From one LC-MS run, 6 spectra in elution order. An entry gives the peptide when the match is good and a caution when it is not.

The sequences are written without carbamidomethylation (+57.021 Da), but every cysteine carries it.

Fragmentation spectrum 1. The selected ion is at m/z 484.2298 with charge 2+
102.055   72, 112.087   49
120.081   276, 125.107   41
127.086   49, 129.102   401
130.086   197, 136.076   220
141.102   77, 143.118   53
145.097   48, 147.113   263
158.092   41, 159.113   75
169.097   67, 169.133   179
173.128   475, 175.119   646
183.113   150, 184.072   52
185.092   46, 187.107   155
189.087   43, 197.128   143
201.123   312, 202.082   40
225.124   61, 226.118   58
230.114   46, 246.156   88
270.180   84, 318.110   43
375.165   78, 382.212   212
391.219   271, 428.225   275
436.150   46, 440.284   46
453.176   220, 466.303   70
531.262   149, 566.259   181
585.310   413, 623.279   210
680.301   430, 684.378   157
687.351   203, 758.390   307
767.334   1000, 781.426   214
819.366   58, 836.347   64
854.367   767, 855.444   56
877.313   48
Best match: LSSGGIM[Dioxidation]DR
Confidence: 85%
Competing matches: other, 15%
Matched intensity: 47%
Observed mass: 966.445 Da
Assigned peaks: 175.119 [y(1)]; 453.176 [y(3)]; 566.259 [y(4)]; 623.279 [y(5)]; 680.301 [y(6)]; 767.334 [y(7)]; 854.367 [y(8)]; 201.123 [b(2)]; 158.092 [y(1)-NH3]; 436.150 [y(3)-NH3]; 375.165 [y(7)-H2O 2+]; 836.347 [y(8)-H2O]; 183.113 [b(2)-H2O]; 173.128 [a(2)]; 184.072 [internal SGG-H2O]; 202.082 [internal SGG]; 112.087 [imm(R-NH3)]

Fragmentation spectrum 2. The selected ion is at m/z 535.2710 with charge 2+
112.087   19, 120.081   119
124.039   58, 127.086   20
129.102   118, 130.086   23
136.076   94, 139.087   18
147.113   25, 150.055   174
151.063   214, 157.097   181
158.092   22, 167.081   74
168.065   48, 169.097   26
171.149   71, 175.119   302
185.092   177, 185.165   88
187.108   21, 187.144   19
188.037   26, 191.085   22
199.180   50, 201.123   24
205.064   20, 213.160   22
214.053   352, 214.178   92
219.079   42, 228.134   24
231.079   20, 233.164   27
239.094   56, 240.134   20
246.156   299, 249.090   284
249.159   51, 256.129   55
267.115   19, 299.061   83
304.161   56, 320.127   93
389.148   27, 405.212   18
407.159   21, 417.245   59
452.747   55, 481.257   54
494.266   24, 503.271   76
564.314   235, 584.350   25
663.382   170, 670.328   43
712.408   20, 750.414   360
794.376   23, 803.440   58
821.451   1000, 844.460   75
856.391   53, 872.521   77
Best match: TM[Oxidation]ASVFIER
Confidence: 99%
Competing matches: none
Matched intensity: 54%
Observed mass: 1068.527 Da
Assigned peaks: 175.119 [y(1)]; 304.161 [y(2)]; 417.245 [y(3)]; 564.314 [y(4)]; 663.382 [y(5)]; 750.414 [y(6)]; 821.451 [y(7)]; 249.090 [b(2)]; 320.127 [b(3)]; 407.159 [b(4)]; 158.092 [y(1)-NH3]; 803.440 [y(7)-H2O]; 185.092 [b(2)-CH4SO]; 231.079 [b(2)-H2O]; 256.129 [b(3)-CH4SO]; 389.148 [b(4)-H2O]; 503.271 [precursor-CH4SO 2+]; 169.097 [internal SV-H2O]; 187.108 [internal SV]; 191.085 [internal M[Oxidation]A-CO]; 219.079 [internal M[Oxidation]A]; 405.212 [internal ASVF]; 112.087 [imm(R-NH3)]; 120.081 [imm(F)]

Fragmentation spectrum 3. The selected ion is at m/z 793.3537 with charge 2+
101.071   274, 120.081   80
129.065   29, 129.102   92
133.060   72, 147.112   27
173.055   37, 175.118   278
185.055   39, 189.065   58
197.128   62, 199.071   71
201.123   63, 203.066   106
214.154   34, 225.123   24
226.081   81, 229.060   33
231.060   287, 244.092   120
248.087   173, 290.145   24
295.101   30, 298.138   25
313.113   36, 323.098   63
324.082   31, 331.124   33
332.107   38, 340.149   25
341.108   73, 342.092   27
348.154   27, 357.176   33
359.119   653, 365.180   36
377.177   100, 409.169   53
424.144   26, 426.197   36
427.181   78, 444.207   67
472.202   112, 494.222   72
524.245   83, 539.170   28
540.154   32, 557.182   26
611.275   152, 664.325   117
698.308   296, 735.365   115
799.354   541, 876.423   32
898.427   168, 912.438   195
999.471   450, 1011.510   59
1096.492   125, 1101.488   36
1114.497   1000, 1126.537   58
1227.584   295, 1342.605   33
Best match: ENSEDIYAGIEW[Dioxidation]K
Confidence: 40%
Competing matches: other, 60%
Observed mass: 1584.693 Da
Assigned peaks: 147.112 [y(1)]; 365.180 [y(2)]; 494.222 [y(3)]; 664.325 [y(5)]; 735.365 [y(6)]; 898.427 [y(7)]; 1011.510 [y(8)]; 1126.537 [y(9)]; 1342.605 [y(11)]; 244.092 [b(2)]; 331.124 [b(3)]; 129.102 [y(1)-H2O]; 348.154 [y(2)-NH3]; 226.081 [b(2)-H2O]; 313.113 [b(3)-H2O]; 557.182 [b(5)-H2O]

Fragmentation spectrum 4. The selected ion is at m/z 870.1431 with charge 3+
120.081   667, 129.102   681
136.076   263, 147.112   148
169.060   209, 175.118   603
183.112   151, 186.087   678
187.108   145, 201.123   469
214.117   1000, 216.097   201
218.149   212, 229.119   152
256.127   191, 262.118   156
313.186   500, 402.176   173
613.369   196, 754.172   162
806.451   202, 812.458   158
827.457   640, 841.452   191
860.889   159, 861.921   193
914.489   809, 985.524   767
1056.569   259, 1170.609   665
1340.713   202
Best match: GQPSKPFVGVLSAGINAASPNK[Formyl]ELAK
Confidence: 35%
Competing matches: other, 65%
Observed mass: 2607.407 Da
Assigned peaks: 147.112 [y(1)]; 218.149 [y(2)]; 827.457 [y(7)]; 914.489 [y(8)]; 985.524 [y(9)]; 1056.569 [y(10)]; 1170.609 [y(11)]; 1340.713 [y(13)]; 186.087 [b(2)]; 841.452 [b(8)]; 129.102 [y(1)-H2O]; 201.123 [y(2)-NH3]; 169.060 [b(2)-NH3]; 216.097 [internal SAG]; 256.127 [internal ASP]; 313.186 [internal PSK]; 613.369 [internal PFVGVL]; 120.081 [imm(F)]

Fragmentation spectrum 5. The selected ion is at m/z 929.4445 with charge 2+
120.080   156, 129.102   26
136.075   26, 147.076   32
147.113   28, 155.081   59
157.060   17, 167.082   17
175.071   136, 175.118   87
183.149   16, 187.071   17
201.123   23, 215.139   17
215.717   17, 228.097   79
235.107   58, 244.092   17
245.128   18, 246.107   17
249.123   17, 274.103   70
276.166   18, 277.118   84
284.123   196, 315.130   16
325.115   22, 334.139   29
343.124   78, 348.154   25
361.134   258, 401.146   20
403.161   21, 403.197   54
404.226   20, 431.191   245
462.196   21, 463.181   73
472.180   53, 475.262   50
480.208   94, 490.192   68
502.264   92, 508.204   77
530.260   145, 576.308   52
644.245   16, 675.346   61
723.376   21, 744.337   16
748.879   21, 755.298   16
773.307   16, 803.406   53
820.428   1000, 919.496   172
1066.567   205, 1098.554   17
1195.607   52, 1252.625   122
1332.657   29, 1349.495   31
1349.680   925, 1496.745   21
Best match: SSADFPGEFVPFTAQTR isolated at M+1
Confidence: 99%
Competing matches: none
Matched intensity: 87%
Observed mass: 1856.874 Da (M+1 peak)
Assigned peaks: 175.118 [y(1)]; 276.166 [y(2)]; 404.226 [y(3)]; 475.262 [y(4)]; 576.308 [y(5)]; 723.376 [y(6)]; 820.428 [y(7)]; 919.496 [y(8)]; 1066.567 [y(9)]; 1195.607 [y(10)]; 1252.625 [y(11)]; 1349.680 [y(12)]; 675.346 [y(12) 2+]; 1496.745 [y(13)]; 748.879 [y(13) 2+]; 175.071 [b(2)]; 246.107 [b(3)]; 361.134 [b(4)]; 508.204 [b(5)]; 803.406 [y(7)-NH3]; 1332.657 [y(12)-NH3]; 157.060 [b(2)-H2O]; 228.097 [b(3)-H2O]; 343.124 [b(4)-H2O]; 490.192 [b(5)-H2O]; 773.307 [b(8)-H2O]; 147.076 [a(2)]; 480.208 [a(5)]; 155.081 [internal PG]; 187.071 [internal AD]; 245.128 [internal FP]; 249.123 [internal FT]; 274.103 [internal SAD]; 277.118 [internal EF]; 284.123 [internal PGE]; 334.139 [internal ADF]; 431.191 [internal ADFP]; 530.260 [internal PGEFV]; 120.080 [imm(F)]

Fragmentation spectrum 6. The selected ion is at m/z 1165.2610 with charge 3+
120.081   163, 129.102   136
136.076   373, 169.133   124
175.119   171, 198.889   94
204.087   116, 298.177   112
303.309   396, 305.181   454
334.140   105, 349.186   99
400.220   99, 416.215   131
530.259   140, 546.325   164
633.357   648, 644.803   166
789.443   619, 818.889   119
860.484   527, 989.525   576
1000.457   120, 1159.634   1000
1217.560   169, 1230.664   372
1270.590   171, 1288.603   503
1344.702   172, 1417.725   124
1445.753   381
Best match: IGAN[Deamidated]GSVDTTTAQAPVTSYVLTNAGLEAGVSLQGTK isolated at M+1
Confidence: 90%
Competing matches: none
Matched intensity: 79%
Observed mass: 3492.761 Da (M+1 peak)
Assigned peaks: 305.181 [y(3)]; 546.325 [y(5)]; 633.357 [y(6)]; 789.443 [y(8)]; 860.484 [y(9)]; 989.525 [y(10)]; 1159.634 [y(12)]; 1230.664 [y(13)]; 1344.702 [y(14)]; 1445.753 [y(15)]; 1217.560 [b(13)]; 1288.603 [b(14)]; 129.102 [y(1)-H2O]; 416.215 [y(4)-NH3]; 1000.457 [b(11)-H2O]; 1270.590 [b(14)-H2O]; 298.177 [internal PVT]; 400.220 [internal LTNA]; 136.076 [imm(Y)]

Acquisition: Cleavage enzyme: trypsin. Measured on Q Exactive HF.